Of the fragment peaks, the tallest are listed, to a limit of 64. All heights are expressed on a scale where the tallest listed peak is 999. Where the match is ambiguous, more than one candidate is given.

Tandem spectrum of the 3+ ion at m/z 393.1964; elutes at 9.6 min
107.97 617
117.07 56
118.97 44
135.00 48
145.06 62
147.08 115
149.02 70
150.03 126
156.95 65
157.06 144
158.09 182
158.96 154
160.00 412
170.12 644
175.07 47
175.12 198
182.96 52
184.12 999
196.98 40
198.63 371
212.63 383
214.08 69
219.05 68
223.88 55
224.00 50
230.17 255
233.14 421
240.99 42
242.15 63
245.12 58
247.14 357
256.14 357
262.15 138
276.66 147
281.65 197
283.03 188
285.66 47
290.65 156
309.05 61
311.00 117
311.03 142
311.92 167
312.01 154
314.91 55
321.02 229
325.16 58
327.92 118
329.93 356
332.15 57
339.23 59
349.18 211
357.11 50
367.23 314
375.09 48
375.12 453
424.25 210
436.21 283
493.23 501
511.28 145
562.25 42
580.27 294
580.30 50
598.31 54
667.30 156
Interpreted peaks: 117.07 int GS-CO; 145.06 int GS; 147.08 int SS-CO; 157.06 int SS-H2O; 158.09 y1-NH3; 175.07 int SS; 175.12 y1; 184.12 b1²⁺; 212.63 b2²⁺; 230.17 cleaved tag; 245.12 y2-NH3; 247.14 b3-H2O²⁺; 256.14 b3²⁺; 262.15 y2; 290.65 b4-H2O²⁺; 332.15 y3-NH3; 339.23 a1; 349.18 y3; 367.23 b1; 424.25 b2; 436.21 y4; 493.23 y5; 511.28 b3; 562.25 y6-H2O; 580.27 y6; 580.30 b4-H2O; 598.31 b4; 667.30 y7
Peptide call: (+229.16)-HGSSSGSSSR - near certain, 99%
Mods: a TMT 6/10/11-plex tag on the N-terminus; Molecular formula: C42[13C]4H77N16[15N]O19; Source protein: Hornerin (HRNR, Q86YZ3); Neutral mass: 1176.567 Da; Order not shown by the fragments: none

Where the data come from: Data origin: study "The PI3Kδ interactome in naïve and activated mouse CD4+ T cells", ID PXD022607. The sample was taken from Mus musculus. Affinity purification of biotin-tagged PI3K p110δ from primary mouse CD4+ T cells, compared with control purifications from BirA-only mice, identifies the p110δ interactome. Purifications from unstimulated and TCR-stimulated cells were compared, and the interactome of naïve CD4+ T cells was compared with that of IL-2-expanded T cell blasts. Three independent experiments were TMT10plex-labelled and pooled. Recorded for this sample: material: CD4+ T cell blasts; extract: streptavidin affinity purification; mixed: p110δ-AviTag vs control pull-down, unstimulated vs TCR-stimulated. Protein cleavage by trypsin. Acquired on Q Exactive Plus with HCD.